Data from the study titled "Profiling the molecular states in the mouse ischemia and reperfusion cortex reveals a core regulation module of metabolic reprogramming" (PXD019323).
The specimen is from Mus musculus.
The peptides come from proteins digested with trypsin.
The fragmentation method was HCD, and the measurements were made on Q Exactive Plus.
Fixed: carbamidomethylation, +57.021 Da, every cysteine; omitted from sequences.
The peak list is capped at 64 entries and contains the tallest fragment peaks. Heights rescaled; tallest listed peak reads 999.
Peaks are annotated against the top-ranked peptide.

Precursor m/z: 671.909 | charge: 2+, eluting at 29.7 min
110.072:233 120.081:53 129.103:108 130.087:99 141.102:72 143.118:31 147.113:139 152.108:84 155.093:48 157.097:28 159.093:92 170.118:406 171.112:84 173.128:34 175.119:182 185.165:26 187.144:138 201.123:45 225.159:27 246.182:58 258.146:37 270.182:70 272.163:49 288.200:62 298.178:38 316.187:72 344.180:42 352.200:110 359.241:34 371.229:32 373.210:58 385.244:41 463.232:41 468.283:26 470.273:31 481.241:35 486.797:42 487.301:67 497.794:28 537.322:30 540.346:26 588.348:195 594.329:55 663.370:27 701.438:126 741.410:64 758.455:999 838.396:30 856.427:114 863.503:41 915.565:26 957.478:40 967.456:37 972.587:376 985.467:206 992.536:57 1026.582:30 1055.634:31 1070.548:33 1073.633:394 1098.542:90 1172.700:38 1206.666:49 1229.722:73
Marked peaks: 175.119 is y1 +R, 359.241 is y3 +AL, 487.301 is y4 +Q, 588.348 is y5 +T, 701.438 is y6 +L, 758.455 is y7 +G, 972.587 is y8 +K[+86.0368], 486.797 is y8++, 1073.633 is y9 +T, 537.322 is y9++, 1172.700 is y10 +V, 1229.722 is y11 +G, 171.112 is b2 +LG, 270.182 is b3 +V, 371.229 is b4 +T, 470.273 is y4-NH3, 143.118 is a2, 129.103 is GV-CO internal, 157.097 is GV internal, 173.128 is VT-CO internal, 201.123 is VT internal, 258.146 is GVT internal, 272.163 is K[+86.0368]G internal, 298.178 is TK[+86.0368]-H2O internal, 316.187 is TK[+86.0368] internal, 373.210 is TK[+86.0368]G internal, 385.244 is K[+86.0368]GL internal
Best match: LGVTK[+86.0368]GLTQALR
Chance of being right: 90%
Not ruled out: none close
Modifications: hydroxyisobutyrylation on K5; Formula: C59H107N17O18; Explained intensity: 54%; Backbone bonds with an ion: 10 of 11; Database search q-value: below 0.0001; Measured neutral mass: 1341.803 Da